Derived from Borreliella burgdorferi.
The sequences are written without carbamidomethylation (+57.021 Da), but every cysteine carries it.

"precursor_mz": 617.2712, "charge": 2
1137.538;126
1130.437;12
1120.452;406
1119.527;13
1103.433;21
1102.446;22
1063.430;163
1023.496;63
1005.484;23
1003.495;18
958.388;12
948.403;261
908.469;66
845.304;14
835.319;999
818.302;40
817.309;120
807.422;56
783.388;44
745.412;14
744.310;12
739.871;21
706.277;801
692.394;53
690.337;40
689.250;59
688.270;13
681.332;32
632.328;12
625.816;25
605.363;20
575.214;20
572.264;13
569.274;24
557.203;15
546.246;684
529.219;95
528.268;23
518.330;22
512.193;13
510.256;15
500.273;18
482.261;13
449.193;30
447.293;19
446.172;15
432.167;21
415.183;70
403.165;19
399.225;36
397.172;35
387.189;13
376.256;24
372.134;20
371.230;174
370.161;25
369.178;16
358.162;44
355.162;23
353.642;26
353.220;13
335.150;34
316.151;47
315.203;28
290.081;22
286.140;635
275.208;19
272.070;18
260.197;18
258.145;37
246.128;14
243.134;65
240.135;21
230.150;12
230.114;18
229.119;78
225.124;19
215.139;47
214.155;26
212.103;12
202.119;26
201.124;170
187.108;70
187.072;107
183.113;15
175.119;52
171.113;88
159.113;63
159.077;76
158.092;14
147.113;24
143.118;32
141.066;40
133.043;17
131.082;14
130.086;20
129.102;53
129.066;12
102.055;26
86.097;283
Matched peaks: 175.119 -> y1; 335.150 -> y2; 449.193 -> y3; 546.246 -> y4; 706.277 -> y5; 353.642 -> y5^2; 835.319 -> y6; 948.403 -> y7; 1063.430 -> y8; 1120.452 -> y9; 171.113 -> b2; 286.140 -> b3; 399.225 -> b4; 528.268 -> b5; 158.092 -> y1-17; 432.167 -> y3-17; 529.219 -> y4-17; 689.250 -> y5-17; 817.309 -> y6-18; 1102.446 -> y9-18; 1103.433 -> y9-17; 510.256 -> b5-18; 143.118 -> a2; 258.145 -> a3; 371.230 -> a4; 500.273 -> a5; 201.124 -> internal-DI-28; 212.103 -> internal-PN; 215.139 -> internal-IE-28; 225.124 -> internal-IE-18; 229.119 -> internal-DI; 243.134 -> internal-IE; 272.070 -> internal-EC-18; 290.081 -> internal-EC; 358.162 -> internal-DIE; 372.134 -> internal-CPN; 403.165 -> internal-IEC; 415.183 -> internal-GDIE; 86.097 -> L/I immonium; 102.055 -> E immonium; 133.043 -> C(cam) immonium; 818.302 -> y6-18 iso1
Call: LGDIECPNCR
Est. probability: 99%
Molecular formula: C48H80N16O18S2 | Intensity explained: 77% | Bond coverage: 9 of 9